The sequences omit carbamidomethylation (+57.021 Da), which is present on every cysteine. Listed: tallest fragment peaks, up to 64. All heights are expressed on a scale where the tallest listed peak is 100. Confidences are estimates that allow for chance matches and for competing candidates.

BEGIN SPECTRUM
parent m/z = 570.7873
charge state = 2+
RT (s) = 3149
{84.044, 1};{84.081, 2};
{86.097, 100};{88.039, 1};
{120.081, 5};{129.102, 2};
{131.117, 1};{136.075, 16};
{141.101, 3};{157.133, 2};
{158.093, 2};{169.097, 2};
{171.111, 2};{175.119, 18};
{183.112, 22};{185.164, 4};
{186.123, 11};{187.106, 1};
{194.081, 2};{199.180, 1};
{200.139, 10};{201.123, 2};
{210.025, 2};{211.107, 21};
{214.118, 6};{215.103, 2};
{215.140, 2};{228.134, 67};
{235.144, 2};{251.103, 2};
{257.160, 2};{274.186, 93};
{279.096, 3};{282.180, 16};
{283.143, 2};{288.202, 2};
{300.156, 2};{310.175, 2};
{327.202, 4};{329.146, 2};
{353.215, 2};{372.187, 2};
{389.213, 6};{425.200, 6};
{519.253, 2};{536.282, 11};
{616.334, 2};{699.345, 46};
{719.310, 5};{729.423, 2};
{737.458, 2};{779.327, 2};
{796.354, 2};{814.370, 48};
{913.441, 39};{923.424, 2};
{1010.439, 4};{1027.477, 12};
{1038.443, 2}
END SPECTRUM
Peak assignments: Imm-L/I (86.097), Imm-D (88.039), Imm-F (120.081), Imm-Y (136.075), y1-NH3 (158.093), y1 (175.119), internal NV-CO (186.123), internal VD-CO (187.106), a2 (200.139), b2-NH3 (211.107), internal NV (214.118), internal VD (215.103), b2 (228.134), internal DY-CO (251.103), y2-NH3 (257.160), y2 (274.186), internal DY (279.096), b3-NH3 (310.175), b3 (327.202), internal NVD (329.146), y3-NH3 (372.187), y3 (389.213), b4-NH3 (425.200), y4-NH3 (519.253), y4 (536.282), y5 (699.345), y6-H2O (796.354), y6 (814.370), y7 (913.441), y8 (1027.477)
Call: LNVDYFDVR
Confidence: secure
Mods: none
Elemental formula: C52H77N13O16
Theoretical neutral mass: 1139.5611 Da
Error: -0.9 ppm
Matched intensity: 85%
Protein match: UDP-galactopyranose mutase (RAM_01135, A0A9R0NQG3)
Residues: 231-239
Taxon: Amycolatopsis mediterranei
Neutral mass: 1139.560 Da
Order not shown by the fragments: none

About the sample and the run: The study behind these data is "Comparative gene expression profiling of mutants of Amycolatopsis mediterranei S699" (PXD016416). The biological source of the sample is Amycolatopsis mediterranei S699. Proteins were subjected to digestion with trypsin. Data were collected on Q Exactive.